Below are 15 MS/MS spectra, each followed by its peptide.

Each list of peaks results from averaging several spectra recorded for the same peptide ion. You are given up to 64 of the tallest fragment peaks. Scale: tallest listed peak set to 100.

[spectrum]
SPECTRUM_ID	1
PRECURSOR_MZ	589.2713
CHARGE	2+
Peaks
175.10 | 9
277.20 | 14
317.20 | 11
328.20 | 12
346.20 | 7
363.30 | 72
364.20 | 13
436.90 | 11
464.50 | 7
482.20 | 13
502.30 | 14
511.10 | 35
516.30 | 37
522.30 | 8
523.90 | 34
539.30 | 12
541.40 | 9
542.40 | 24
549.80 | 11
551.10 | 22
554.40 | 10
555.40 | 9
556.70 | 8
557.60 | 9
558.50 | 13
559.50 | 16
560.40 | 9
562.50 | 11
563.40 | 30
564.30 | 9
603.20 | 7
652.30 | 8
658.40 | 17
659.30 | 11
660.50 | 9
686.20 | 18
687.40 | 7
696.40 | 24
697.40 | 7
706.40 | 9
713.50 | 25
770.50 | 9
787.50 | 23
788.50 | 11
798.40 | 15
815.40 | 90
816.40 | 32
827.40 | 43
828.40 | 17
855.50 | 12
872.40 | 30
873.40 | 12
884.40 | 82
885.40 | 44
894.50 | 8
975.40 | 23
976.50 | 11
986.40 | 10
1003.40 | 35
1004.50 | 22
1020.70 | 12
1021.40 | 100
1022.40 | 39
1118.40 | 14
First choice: RHGMGFEGMR
Chance of being right: 99%
Modifications: none; Calculated mass: 1176.5281 Da; Organism: Escherichia coli
Ions assigned: 1021.40 is y9, 815.40 is b7, 884.40 is y8, 363.30 is y3, 885.40 is y8 13C, 827.40 is y7, 1022.40 is y9 13C, 511.10 is y9(2+), 1003.40 is b9, 816.40 is b7 13C, 872.40 is b8, 696.40 is y6, 1004.50 is b9 13C, 686.20 is b6, 828.40 is y7 13C, 798.40 is b7-NH3, 502.30 is b9(2+) or y9-H2O(2+), 277.20 is b2-NH3, 364.20 is y3 13C, 482.20 is b4, 873.40 is b8 13C, 539.30 is b5, 436.90 is b8(2+), 986.40 is b9-NH3, 175.10 is y1, 522.30 is b5-NH3, 346.20 is y3-NH3, 697.40 is y6 13C

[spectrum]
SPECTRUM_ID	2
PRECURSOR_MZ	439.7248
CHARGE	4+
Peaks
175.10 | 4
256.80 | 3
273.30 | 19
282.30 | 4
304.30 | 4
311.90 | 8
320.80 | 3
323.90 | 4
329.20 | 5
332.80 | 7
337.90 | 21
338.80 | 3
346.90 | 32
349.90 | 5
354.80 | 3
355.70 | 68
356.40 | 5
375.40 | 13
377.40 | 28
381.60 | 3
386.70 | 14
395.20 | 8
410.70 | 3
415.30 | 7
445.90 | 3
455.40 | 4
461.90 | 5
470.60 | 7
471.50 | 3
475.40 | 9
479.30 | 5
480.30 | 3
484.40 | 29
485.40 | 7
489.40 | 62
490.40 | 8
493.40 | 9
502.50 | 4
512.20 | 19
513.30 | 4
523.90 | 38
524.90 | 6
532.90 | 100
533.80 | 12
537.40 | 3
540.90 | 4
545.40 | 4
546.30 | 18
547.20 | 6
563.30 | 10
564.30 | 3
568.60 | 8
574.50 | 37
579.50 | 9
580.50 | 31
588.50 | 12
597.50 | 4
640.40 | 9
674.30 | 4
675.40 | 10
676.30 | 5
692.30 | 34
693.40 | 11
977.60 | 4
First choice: QRYDEPTLIQHAER
Chance of being right: 99%
Modifications: none; Calculated mass: 1754.8700 Da; Organism: Escherichia coli
Ions assigned: 532.90 is y9(2+), 355.70 is y9(3+), 523.90 is y9-H2O(2+), 692.30 is b5, 346.90 is b5(2+), 484.40 is y8(2+), 377.40 is y6(2+), 512.20 is y4, 273.30 is b4-H2O(2+), 546.30 is b4-NH3, 375.40 is y3, 588.50 is y10-H2O(2+), 693.40 is b5 13C, 563.30 is b4, 675.40 is b5-NH3, 475.40 is y8-H2O(2+), 493.40 is b8-H2O(2+), 640.40 is y5, 395.20 is b6(2+), 547.20 is b4-NH3 13C, 676.30 is b5-NH3 13C, 513.30 is y4 13C, 597.50 is y10(2+), 304.30 is y2, 674.30 is b5-H2O, 175.10 is y1, 564.30 is b4 13C, 445.90 is b7(2+)

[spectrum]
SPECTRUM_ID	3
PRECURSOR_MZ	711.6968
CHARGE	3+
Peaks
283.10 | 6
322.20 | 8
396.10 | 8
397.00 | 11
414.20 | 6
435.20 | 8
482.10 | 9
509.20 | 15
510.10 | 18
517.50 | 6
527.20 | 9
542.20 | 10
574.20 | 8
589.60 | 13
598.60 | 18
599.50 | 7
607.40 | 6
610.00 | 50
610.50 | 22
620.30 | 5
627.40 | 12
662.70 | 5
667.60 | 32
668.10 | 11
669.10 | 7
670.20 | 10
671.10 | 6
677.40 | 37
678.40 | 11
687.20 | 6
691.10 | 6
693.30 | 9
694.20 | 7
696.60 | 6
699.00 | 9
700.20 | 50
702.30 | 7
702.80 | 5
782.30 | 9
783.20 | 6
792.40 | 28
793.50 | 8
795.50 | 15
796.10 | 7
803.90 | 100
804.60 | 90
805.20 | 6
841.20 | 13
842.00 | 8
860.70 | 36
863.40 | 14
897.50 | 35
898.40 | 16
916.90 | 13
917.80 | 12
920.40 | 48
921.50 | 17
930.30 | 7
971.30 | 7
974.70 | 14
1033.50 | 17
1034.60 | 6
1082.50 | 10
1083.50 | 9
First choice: QGDLIC[Carbamidomethyl]LDGKLGADGNALFR
Chance of being right: 99%
Modifications: carbamidomethylation on C6; Calculated mass: 2132.0684 Da; Organism: Escherichia coli
Ions assigned: 803.90 is y15(2+), 610.00 is y12(2+), 920.40 is y9, 677.40 is y6, 860.70 is y16(2+), 667.60 is y13(2+), 792.40 is y7, 921.50 is y9 13C, 1033.50 is y10, 509.20 is b5-H2O, 863.40 is y8, 974.70 is y18(2+), 916.90 is y17(2+), 678.40 is y6 13C, 1082.50 is b10-H2O, 542.20 is b10-NH3(2+) or b10-H2O(2+), 670.20 is b6-NH3, 1083.50 is b10-H2O 13C, 782.30 is b7-H2O, 527.20 is b5, 574.20 is y16(3+), 793.50 is y7 13C, 322.20 is y2, 435.20 is y3, 396.10 is b4-H2O, 517.50 is y10(2+), 687.20 is b6, 283.10 is b3-H2O, 1034.60 is y10 13C, 607.40 is b11(2+), 414.20 is b4, 620.30 is y5

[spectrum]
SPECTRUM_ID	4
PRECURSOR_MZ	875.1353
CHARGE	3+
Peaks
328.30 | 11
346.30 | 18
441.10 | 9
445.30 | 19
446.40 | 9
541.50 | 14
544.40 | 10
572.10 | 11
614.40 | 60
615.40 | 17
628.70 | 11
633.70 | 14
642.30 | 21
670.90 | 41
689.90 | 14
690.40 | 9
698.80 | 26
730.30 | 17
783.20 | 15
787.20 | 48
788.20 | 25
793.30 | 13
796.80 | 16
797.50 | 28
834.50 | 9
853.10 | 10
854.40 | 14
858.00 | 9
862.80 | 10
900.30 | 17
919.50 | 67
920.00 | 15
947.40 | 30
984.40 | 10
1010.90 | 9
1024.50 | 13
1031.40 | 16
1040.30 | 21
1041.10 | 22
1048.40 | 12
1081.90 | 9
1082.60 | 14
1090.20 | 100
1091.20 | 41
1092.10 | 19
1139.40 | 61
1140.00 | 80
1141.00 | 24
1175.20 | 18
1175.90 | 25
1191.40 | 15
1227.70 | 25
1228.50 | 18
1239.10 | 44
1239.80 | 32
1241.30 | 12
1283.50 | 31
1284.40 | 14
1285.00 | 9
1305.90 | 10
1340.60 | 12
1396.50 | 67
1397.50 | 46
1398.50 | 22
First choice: SAAGFTLAGADHAIIPVMLGDAVVAQK
Chance of being right: 90%
Modifications: none; Calculated mass: 2622.3840 Da; Organism: Escherichia coli
Ions assigned: 1090.20 is b23(2+), 1140.00 is b24(2+), 1396.50 is b15, 614.40 is y12(2+), 787.20 is y8, 1397.50 is b15 13C, 1239.10 is b26(2+), 670.90 is y13(2+), 1283.50 is b14, 947.40 is b20(2+), 698.80 is b15(2+), 1227.70 is y12, 788.20 is y8 13C, 1040.30 is b22(2+), 642.30 is b14(2+), 445.30 is y4, 346.30 is y3, 1175.20 is b25(2+), 1228.50 is y12 13C, 900.30 is y9, 730.30 is y7, 1031.40 is y10, 796.80 is b17(2+), 1284.40 is b14 13C, 689.90 is b15-H2O(2+), 1340.60 is y13, 544.40 is y5, 862.80 is b18(2+)

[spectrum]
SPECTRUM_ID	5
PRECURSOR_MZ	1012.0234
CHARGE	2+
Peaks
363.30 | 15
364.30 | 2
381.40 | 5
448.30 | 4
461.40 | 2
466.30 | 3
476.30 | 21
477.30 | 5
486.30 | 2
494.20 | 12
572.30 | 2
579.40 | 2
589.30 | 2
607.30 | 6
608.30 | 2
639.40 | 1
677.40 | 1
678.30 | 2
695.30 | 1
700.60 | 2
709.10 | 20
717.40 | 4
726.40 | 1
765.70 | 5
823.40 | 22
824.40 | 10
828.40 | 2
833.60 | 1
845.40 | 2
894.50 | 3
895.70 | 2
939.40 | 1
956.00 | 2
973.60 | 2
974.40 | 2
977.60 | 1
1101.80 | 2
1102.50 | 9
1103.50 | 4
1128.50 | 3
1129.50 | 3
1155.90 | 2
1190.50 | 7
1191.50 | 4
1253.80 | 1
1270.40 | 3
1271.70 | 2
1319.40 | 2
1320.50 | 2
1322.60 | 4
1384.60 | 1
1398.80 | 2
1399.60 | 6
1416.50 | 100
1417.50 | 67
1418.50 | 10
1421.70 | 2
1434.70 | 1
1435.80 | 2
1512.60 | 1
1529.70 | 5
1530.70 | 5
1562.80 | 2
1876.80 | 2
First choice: Q[Gln->pyro-Glu]PATLIPEAQPAPHQWQK
Chance of being right: 99%
Modifications: cyclisation to pyroglutamate on Q1; Calculated mass: 2022.0323 Da; Organism: Escherichia coli
Ions assigned: 1416.50 is y12, 1417.50 is y12 13C, 823.40 is y6, 476.30 is b5-H2O, 709.10 is y12(2+) or b14-H2O(2+), 363.30 is b4-H2O, 494.20 is b5, 824.40 is y6 13C, 1102.50 is y9-NH3, 1190.50 is y10, 607.30 is b6, 1399.60 is y12-NH3, 1529.70 is y13, 1530.70 is y13 13C, 1103.50 is y9-NH3 13C, 1191.50 is y10 13C, 1129.50 is b11, 894.50 is y7, 466.30 is a5, 974.40 is y8-NH3, 1562.80 is b15, 572.30 is y4-NH3, 579.40 is a6, 608.30 is b6 13C, 364.30 is b4-H2O 13C, 1434.70 is b14, 726.40 is y5

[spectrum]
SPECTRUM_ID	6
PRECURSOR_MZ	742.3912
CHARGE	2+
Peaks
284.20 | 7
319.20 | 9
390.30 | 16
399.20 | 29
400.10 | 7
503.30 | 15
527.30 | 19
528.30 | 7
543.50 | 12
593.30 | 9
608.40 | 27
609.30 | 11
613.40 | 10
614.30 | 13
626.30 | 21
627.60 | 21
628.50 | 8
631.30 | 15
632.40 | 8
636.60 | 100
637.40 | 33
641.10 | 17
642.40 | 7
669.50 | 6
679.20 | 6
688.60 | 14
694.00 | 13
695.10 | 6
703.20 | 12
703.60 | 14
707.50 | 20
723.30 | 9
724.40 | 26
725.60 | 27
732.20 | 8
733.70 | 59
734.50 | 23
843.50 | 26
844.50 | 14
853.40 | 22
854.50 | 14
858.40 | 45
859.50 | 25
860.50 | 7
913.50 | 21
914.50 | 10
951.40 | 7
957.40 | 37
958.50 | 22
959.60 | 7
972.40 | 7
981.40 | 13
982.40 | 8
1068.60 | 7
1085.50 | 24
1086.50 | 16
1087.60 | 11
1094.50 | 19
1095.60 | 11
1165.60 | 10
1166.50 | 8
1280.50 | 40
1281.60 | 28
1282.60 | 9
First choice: PDADKVNIQIADGK
Chance of being right: 99%
Modifications: none; Calculated mass: 1482.7678 Da; Organism: Escherichia coli
Ions assigned: 636.60 is y12(2+), 733.70 is parent-H2O(2+), 858.40 is y8, 1280.50 is b12, 957.40 is y9, 399.20 is b4, 1281.60 is b12 13C, 859.50 is y8 13C, 1085.50 is y10, 853.40 is b8, 958.50 is y9 13C, 626.30 is b6, 527.30 is b5, 1094.50 is b10, 1086.50 is y10 13C, 390.30 is y4, 503.30 is y5, 631.30 is y6, 854.50 is b8 13C, 694.00 is y13(2+), 614.30 is y6-NH3, 981.40 is b9, 543.50 is y10(2+), 1095.60 is b10 13C, 1165.60 is b11, 723.30 is b7-NH3, 319.20 is y3, 982.40 is b9 13C, 1166.50 is b11 13C, 632.40 is y6 13C, 528.30 is b5 13C, 284.20 is b3, 1068.60 is y10-NH3, 400.10 is b4 13C, 669.50 is b13(2+)

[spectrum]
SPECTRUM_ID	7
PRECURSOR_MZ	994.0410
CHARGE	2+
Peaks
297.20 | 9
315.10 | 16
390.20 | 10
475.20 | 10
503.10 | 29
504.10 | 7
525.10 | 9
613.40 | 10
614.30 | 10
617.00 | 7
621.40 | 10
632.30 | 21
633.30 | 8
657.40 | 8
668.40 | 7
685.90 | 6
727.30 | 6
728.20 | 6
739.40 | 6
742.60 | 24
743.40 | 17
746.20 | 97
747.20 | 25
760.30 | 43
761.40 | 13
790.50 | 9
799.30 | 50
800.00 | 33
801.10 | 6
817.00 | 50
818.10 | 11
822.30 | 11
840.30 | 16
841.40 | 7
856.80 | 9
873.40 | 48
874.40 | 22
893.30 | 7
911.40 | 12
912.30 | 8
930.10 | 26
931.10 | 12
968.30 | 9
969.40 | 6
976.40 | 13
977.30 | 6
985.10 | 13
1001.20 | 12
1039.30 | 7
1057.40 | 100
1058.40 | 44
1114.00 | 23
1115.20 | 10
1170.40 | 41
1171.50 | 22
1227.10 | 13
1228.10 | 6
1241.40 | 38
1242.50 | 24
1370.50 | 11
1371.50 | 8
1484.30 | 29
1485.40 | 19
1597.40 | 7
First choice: Q[Gln->pyro-Glu]YDINEAIALLKELATAK
Chance of being right: 99%
Modifications: cyclisation to pyroglutamate on Q1; Calculated mass: 1986.0674 Da; Organism: Escherichia coli
Ions assigned: 1057.40 is y10, 746.20 is b6, 817.00 is b7, 799.30 is y15(2+) or b14(2+), 873.40 is y8, 1058.40 is y10 13C, 760.30 is y7, 1170.40 is y11, 1241.40 is y12, 503.10 is y5 or b4, 930.10 is b8, 747.20 is b6 13C, 1242.50 is y12 13C, 742.60 is y14(2+) or b13(2+), 1171.50 is y11 13C, 874.40 is y8 13C, 632.30 is y6, 761.40 is y7 13C, 985.10 is parent-H2O(2+), 1001.20 is b9, 931.10 is b8 13C, 818.10 is b7 13C, 1370.50 is y13, 390.20 is y4, 621.40 is y12(2+), 968.30 is y9-H2O, 856.80 is y16(2+), 633.30 is y6 13C, 1371.50 is y13 13C, 617.00 is b5, 1597.40 is b14, 1039.30 is y10-H2O, 685.90 is y13(2+)

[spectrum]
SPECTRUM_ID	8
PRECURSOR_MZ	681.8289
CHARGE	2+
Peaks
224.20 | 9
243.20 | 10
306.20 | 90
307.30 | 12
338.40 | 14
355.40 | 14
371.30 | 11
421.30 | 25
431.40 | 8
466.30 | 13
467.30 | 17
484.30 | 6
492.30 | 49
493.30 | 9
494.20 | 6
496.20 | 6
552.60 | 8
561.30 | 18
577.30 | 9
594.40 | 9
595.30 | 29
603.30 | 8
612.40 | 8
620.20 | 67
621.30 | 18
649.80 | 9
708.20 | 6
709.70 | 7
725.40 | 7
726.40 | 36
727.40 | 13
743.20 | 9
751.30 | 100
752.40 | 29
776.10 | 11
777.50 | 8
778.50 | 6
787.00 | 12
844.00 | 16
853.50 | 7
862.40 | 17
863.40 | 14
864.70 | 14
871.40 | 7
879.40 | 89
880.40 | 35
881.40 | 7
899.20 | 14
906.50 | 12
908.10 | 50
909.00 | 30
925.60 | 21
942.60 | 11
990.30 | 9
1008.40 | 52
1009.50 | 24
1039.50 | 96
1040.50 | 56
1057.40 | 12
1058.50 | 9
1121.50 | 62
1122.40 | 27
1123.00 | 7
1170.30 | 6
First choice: QLLEQMQADMR
Chance of being right: 99%
Modifications: none; Calculated mass: 1361.6432 Da; Organism: Escherichia coli
Ions assigned: 751.30 is y6, 1039.50 is b9-H2O, 306.20 is y2, 879.40 is y7, 620.20 is y5, 1121.50 is y9, 1040.50 is b9-H2O 13C, 1008.40 is y8, 492.30 is y4, 726.40 is b6-NH3, 880.40 is y7 13C, 595.30 is b5-NH3, 752.40 is y6 13C, 1122.40 is y9 13C, 421.30 is y3, 1009.50 is y8 13C, 561.30 is y9(2+), 621.30 is y5 13C, 467.30 is b4-NH3, 862.40 is y7-NH3, 727.40 is b6-NH3 13C, 466.30 is b4-H2O, 1057.40 is b9, 942.60 is b8, 1058.50 is b9 13C, 493.30 is y4 13C, 224.20 is b2-H2O, 594.40 is b5-H2O, 612.40 is b5, 603.30 is y5-NH3, 853.50 is b7-H2O, 871.40 is b7, 725.40 is b6-H2O, 484.30 is b4

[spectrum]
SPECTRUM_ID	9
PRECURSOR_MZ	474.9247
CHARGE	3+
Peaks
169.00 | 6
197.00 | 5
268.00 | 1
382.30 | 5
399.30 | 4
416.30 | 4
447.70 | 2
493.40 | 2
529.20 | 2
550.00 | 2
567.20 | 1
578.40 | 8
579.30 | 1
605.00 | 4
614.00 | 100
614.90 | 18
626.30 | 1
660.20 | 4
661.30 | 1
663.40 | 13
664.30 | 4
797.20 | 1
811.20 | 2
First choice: PVAGLGMHMLPATK
Chance of being right: 99%
Modifications: none; Calculated mass: 1421.7523 Da; Organism: Escherichia coli
Ions assigned: 614.00 is y12(2+), 663.40 is y13(2+), 578.40 is y11(2+), 169.00 is a2, 197.00 is b2, 382.30 is b8(2+), 416.30 is y4, 660.20 is y6, 550.00 is y10(2+), 493.40 is y9(2+), 529.20 is y5, 661.30 is y6 13C, 626.30 is b7, 268.00 is b3

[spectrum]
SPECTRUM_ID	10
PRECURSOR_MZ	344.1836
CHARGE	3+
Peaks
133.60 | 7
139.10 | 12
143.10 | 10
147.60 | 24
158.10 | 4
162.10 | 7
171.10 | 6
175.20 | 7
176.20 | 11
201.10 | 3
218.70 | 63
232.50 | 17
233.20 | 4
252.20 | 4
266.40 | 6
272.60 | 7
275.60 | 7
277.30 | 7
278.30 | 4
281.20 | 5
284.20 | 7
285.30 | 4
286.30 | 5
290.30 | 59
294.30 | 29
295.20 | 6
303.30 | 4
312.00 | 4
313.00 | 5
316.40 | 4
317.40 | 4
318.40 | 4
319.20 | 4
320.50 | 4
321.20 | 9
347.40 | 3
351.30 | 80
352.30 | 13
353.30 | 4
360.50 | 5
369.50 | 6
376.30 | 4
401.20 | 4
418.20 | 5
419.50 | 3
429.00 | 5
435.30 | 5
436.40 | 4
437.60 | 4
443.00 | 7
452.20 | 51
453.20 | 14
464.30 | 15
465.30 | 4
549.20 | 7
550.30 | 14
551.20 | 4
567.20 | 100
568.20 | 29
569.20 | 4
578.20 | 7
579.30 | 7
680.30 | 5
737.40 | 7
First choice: RHGLMGFGR
Chance of being right: 99%
Modifications: none; Calculated mass: 1029.5291 Da; Organism: Escherichia coli
Ions assigned: 567.20 is y5, 351.30 is b3, 218.70 is y4(2+), 294.30 is b2, 568.20 is y5 13C, 147.60 is b2(2+), 232.50 is b4(2+), 464.30 is b4, 550.30 is y5-NH3, 352.30 is b3 13C, 176.20 is b3(2+), 175.20 is y1, 737.40 is y7, 284.20 is y5(2+), 465.30 is b4 13C, 551.20 is y5-NH3 13C

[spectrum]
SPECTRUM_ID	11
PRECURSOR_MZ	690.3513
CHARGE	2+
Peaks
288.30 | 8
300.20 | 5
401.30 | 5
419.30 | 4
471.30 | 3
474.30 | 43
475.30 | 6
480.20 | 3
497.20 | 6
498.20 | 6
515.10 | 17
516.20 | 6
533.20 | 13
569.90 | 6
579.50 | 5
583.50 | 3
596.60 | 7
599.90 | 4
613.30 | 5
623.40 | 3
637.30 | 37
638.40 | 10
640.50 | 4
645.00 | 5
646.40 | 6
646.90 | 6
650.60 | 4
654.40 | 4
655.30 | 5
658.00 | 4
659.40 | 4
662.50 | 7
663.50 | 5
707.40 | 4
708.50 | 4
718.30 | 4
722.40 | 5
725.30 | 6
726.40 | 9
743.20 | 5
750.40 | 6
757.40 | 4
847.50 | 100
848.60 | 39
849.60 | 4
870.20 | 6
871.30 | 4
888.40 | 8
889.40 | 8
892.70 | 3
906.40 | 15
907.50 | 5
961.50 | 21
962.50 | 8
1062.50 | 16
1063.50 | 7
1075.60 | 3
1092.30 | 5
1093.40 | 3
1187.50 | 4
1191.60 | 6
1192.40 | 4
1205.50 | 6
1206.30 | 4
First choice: STETNPLYWLR
Chance of being right: 99%
Modifications: none; Calculated mass: 1378.6881 Da; Organism: Escherichia coli
Ions assigned: 847.50 is y6, 474.30 is y3, 848.60 is y6 13C, 637.30 is y4, 961.50 is y7, 515.10 is b5-H2O, 1062.50 is y8, 906.40 is b8, 533.20 is b5, 638.40 is y4 13C, 726.40 is b7-NH3, 288.30 is y2, 962.50 is y7 13C, 888.40 is b8-H2O, 1063.50 is y8 13C, 475.30 is y3 13C, 1191.60 is y9, 1205.50 is b10, 750.40 is y5, 725.30 is b7-H2O, 300.20 is b3-H2O, 907.50 is b8 13C, 613.30 is b6-NH3, 1206.30 is b10 13C, 419.30 is b4, 1192.40 is y9 13C, 1187.50 is b10-H2O

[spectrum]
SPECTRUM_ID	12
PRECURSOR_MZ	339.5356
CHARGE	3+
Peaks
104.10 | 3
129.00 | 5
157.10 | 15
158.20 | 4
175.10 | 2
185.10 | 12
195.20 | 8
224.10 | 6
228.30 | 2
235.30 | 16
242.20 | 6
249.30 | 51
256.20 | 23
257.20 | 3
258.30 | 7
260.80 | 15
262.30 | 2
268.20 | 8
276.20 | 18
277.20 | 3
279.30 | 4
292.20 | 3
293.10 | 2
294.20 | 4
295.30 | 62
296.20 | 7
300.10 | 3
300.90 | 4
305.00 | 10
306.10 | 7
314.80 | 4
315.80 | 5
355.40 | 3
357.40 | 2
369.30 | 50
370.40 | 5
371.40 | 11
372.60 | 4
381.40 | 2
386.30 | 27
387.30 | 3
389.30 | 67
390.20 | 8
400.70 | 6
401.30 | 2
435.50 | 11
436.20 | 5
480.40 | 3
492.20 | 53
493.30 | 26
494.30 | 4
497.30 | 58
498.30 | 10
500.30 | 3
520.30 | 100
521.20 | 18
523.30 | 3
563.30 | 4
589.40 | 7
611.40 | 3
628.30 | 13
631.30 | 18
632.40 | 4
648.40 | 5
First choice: RVLQMLEK
Chance of being right: 99%
Modifications: none; Calculated mass: 1015.5848 Da; Organism: Escherichia coli
Ions assigned: 520.30 is y4, 389.30 is y3, 497.30 is b4, 249.30 is b4(2+), 369.30 is b3, 256.20 is b2, 276.20 is y2, 631.30 is y5-NH3, 521.20 is y4 13C, 260.80 is y4(2+), 628.30 is b5, 185.10 is b3(2+), 371.40 is b6(2+), 498.30 is b4 13C, 390.20 is y3 13C, 370.40 is b3 13C, 648.40 is y5, 632.40 is y5-NH3 13C, 314.80 is b5(2+), 104.10 is imm. M

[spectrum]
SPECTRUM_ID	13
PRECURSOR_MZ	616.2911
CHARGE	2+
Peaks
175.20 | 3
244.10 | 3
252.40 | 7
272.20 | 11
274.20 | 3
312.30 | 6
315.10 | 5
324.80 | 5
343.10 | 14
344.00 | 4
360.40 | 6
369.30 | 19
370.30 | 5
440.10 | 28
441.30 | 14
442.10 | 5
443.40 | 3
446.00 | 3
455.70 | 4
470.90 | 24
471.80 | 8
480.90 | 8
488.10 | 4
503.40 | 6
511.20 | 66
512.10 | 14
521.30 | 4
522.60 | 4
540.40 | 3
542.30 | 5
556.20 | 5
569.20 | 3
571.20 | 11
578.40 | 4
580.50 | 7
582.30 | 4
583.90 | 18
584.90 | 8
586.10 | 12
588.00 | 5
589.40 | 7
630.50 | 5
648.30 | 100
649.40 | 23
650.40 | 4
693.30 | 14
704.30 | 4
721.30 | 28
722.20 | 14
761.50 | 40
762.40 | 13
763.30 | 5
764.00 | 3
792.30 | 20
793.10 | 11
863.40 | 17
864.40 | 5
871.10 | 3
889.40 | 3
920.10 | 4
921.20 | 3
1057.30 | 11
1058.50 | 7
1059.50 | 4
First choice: Q[Gln->pyro-Glu]C[Carbamidomethyl]AQLHAAGHR
Chance of being right: 99%
Modifications: cyclisation to pyroglutamate on Q1 and carbamidomethylation on C2; Calculated mass: 1230.5676 Da; Organism: Escherichia coli
Ions assigned: 648.30 is y6, 511.20 is y5, 761.50 is y7, 440.10 is y4, 721.30 is b6, 470.90 is b4, 649.40 is y6 13C, 792.30 is b7, 369.30 is y3, 863.40 is b8, 693.30 is a6, 512.10 is y5 13C, 722.20 is b6 13C, 343.10 is b3, 762.40 is y7 13C, 272.20 is b2, 1057.30 is b10, 480.90 is y9(2+), 471.80 is b4 13C, 1058.50 is b10 13C, 312.30 is y2, 556.20 is a5, 315.10 is a3, 370.30 is y3 13C, 864.40 is b8 13C, 704.30 is b6-NH3, 244.10 is a2, 889.40 is y8, 175.20 is y1

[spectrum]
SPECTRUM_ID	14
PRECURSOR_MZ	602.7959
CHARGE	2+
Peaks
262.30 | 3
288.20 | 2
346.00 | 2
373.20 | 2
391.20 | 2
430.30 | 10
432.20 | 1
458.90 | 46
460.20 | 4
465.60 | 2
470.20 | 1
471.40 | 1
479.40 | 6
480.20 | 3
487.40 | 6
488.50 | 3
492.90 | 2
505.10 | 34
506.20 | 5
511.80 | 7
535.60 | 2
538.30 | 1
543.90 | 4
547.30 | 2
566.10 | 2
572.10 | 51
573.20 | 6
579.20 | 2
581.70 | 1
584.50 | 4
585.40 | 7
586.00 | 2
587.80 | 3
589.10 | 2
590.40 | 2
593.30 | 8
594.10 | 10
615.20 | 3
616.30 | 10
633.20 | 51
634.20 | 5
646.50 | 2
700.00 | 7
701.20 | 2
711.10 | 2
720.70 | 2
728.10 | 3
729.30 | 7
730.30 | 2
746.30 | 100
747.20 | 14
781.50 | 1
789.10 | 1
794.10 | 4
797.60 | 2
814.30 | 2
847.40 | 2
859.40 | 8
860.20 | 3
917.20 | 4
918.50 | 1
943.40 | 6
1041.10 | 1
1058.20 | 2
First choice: Q[Gln->pyro-Glu]AYILQNEDK
Chance of being right: 99%
Modifications: cyclisation to pyroglutamate on Q1; Calculated mass: 1203.5772 Da; Organism: Escherichia coli
Ions assigned: 746.30 is y6, 572.10 is b5, 633.20 is y5, 505.10 is y4, 747.20 is y6 13C, 430.30 is y7(2+), 616.30 is y5-NH3, 859.40 is y7, 511.80 is y8(2+), 729.30 is y6-NH3, 943.40 is b8, 573.20 is b5 13C, 506.20 is y4 13C, 634.20 is y5 13C, 615.20 is y5-H2O, 814.30 is b7, 391.20 is y3, 547.30 is y9(2+), 346.00 is b3, 730.30 is y6-NH3 13C

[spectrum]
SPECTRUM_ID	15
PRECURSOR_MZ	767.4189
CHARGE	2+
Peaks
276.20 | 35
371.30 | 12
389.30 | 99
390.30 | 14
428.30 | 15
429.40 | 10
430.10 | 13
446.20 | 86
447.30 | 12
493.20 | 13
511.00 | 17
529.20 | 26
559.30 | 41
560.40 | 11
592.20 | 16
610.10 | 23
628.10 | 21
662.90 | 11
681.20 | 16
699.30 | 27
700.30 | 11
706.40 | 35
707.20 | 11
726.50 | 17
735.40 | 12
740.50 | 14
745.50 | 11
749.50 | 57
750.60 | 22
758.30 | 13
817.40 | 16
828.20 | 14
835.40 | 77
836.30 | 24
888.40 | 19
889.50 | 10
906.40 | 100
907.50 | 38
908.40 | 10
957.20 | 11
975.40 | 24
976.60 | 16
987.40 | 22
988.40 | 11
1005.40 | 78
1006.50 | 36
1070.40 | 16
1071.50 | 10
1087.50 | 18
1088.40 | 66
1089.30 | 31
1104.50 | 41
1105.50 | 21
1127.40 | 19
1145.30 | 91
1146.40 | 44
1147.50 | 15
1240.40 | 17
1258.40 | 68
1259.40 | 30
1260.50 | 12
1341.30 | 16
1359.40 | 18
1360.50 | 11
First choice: VASTAVVAEM[Oxidation]LGLTR
Chance of being right: 99%
Modifications: oxidation on M10; Calculated mass: 1532.8232 Da; Organism: Escherichia coli
Ions assigned: 906.40 is y8, 389.30 is y3, 446.20 is y4, 1005.40 is y9, 835.40 is y7, 1088.40 is b11, 559.30 is y5, 1104.50 is y10, 907.50 is y8 13C, 1006.50 is y9 13C, 276.20 is y2, 706.40 is y6, 1089.30 is b11 13C, 699.30 is b8, 529.20 is b6, 836.30 is y7 13C, 975.40 is b10, 1105.50 is y10 13C, 888.40 is y8-H2O, 1087.50 is y10-NH3, 1070.40 is b11-H2O, 976.60 is b10 13C, 390.30 is y3 13C, 758.30 is parent-H2O(2+), 430.10 is b5, 447.30 is y4 13C, 560.40 is y5 13C, 700.30 is b8 13C, 889.50 is y8-H2O 13C, 1071.50 is b11-H2O 13C

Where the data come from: The biological source of the sample is Escherichia coli. The technique used to fragment the peptides was CID. Expect fragment mass errors of up to 0.5 m/z.